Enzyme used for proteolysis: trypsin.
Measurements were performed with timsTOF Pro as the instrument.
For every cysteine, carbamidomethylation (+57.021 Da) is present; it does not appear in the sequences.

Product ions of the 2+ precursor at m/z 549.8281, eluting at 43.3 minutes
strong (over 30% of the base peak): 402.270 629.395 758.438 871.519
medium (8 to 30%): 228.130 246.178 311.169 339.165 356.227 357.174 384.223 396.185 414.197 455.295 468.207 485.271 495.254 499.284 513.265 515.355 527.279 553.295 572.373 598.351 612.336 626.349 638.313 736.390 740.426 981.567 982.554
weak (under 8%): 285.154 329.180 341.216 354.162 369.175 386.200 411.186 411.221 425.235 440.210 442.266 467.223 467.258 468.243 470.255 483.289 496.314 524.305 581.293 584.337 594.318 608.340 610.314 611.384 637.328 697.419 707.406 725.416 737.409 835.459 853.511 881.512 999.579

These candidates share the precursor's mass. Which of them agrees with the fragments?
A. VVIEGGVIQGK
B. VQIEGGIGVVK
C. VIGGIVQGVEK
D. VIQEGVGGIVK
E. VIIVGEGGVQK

Candidate B: VQIEGGIGVVK. Matched b and y fragment ions: 1 for A, 12 for B, 1 for C, 9 for D and 3 for E.

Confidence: confident, 99%
Ion assignments: 246.18 [y2], 402.27 [y4], 515.36 [y5], 572.37 [y6], 629.40 [y7], 758.44 [y8], 871.52 [y9], 999.58 [y10], 228.13 [b2], 341.22 [b3], 470.26 [b4], 527.28 [b5], 740.43 [y8-18], 853.51 [y9-18], 981.57 [y10-18], 982.55 [y10-17], 736.39 [b8-18], 835.46 [b9-18], 442.27 [a4], 499.28 [a5], 285.15 [internal-GGIG], 357.17 [internal-IEGG]